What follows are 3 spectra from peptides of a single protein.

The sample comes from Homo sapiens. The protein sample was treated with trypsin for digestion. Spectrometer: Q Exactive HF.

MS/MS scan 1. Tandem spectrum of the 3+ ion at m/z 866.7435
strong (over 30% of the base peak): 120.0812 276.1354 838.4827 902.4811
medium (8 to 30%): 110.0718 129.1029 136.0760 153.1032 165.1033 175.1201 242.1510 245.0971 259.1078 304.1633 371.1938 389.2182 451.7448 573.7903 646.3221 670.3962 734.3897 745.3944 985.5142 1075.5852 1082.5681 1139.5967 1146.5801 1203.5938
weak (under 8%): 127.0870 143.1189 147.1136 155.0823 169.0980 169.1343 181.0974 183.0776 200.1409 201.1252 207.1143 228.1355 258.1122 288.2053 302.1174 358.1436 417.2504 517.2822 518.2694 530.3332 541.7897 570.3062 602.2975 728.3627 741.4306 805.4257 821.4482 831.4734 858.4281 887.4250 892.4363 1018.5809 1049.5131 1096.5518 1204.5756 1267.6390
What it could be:
  FQLQEVMMEFQGPMPAGM[Oxidation]LIER (probable, 90%)
Explained peaks:
120.0812 → imm. F
127.0870 → internal GP-28
155.0823 → internal GP
169.0980 → internal PA
175.1201 → y1
242.1510 → internal QL
258.1122 → internal QE
259.1078 → b2-17
276.1354 → b2
304.1633 → y2
371.1938 → internal LQE
389.2182 → b3
417.2504 → y3
451.7448 → y8(2+)
517.2822 → b4
530.3332 → y4
646.3221 → b5
670.3962 → y6-64
728.3627 → b6-17
734.3897 → y6
741.4306 → y7-64
745.3944 → b6
805.4257 → y7
838.4827 → y8-64
858.4281 → b7-18
902.4811 → y8

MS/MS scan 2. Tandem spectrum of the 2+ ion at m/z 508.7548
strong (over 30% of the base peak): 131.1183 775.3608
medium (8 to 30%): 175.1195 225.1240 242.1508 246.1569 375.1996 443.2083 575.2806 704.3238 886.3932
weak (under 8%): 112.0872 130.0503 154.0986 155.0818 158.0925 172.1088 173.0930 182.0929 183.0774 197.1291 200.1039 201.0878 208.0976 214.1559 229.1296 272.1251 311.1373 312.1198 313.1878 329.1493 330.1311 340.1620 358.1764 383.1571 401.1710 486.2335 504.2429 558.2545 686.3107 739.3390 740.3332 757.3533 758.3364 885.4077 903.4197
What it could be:
  LQAEAEEAR (secure, 99%)
Explained peaks:
112.0872 → imm. R-17
158.0925 → y1-17
172.1088 → internal QA-28
173.0930 → internal AE-28
175.1195 → y1
183.0774 → internal AE-18
200.1039 → internal QA
201.0878 → internal AE
214.1559 → a2
225.1240 → b2-17
229.1296 → y2-17
242.1508 → b2
246.1569 → y2
272.1251 → internal AEA
311.1373 → internal QAE-18
312.1198 → internal EAE-18
313.1878 → b3
329.1493 → internal QAE
330.1311 → internal EAE
358.1764 → y3-17
375.1996 → y3
401.1710 → internal AEAE
443.2083 → y8-18(2+)
486.2335 → y4-18
504.2429 → y4
558.2545 → y5-17
575.2806 → y5
686.3107 → y6-18
704.3238 → y6
757.3533 → y7-18
758.3364 → y7-17
775.3608 → y7
885.4077 → y8-18
886.3932 → y8-17
903.4197 → y8

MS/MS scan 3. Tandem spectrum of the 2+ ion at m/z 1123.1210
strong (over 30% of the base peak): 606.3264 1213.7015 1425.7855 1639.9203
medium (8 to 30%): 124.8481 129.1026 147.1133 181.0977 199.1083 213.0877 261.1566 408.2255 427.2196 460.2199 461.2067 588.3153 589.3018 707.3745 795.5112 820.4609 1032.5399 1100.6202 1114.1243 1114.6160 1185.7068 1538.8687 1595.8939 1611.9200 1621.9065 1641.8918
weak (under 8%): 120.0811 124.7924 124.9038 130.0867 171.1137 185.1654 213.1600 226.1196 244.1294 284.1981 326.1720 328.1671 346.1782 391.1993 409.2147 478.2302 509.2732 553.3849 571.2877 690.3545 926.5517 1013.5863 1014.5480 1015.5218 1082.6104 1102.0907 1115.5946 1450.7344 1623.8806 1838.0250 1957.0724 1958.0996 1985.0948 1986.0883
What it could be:
  LVALRLEMSSLPDLTPTFNK (secure, 99%)
Explained peaks:
120.0811 → imm. F
129.1026 → y1-18
130.0867 → y1-17
147.1133 → y1
171.1137 → internal VA
181.0977 → internal TP-18
185.1654 → a2
199.1083 → internal TP
213.0877 → internal PD
213.1600 → b2
244.1294 → y2-17
261.1566 → y2
284.1981 → b3
326.1720 → internal LPD
328.1671 → internal PTF-18
346.1782 → internal PTF
391.1993 → y3-17
408.2255 → y3
427.2196 → internal PDLT
460.2199 → internal PTFN
461.2067 → internal LEMS
509.2732 → y4
553.3849 → b5
588.3153 → y5-18
589.3018 → y5-17
606.3264 → y5
690.3545 → y6-17
707.3745 → y6
795.5112 → b7
820.4609 → y7
926.5517 → b8
1013.5863 → b9
1015.5218 → y9-17
1032.5399 → y9
1082.6104 → b10-18
1100.6202 → b10
1114.1243 → parent-18(2+)
1114.6160 → parent-17(2+)
1185.7068 → a11
1213.7015 → b11
1425.7855 → b13
1450.7344 → y13
1538.8687 → b14
1611.9200 → a15
1621.9065 → b15-18
1639.9203 → b15
1838.0250 → b17
1985.0948 → b18
1986.0883 → b18 isotope

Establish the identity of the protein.
Laminin subunit beta-3 (LAMB3, Q13751).

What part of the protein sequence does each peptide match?
FQLQEVMMEFQGPMPAGMLIER (114-135), LVALRLEMSSLPDLTPTFNK (767-786), LQAEAEEAR (962-970).

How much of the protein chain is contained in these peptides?
51 of its 1172 residues (4%).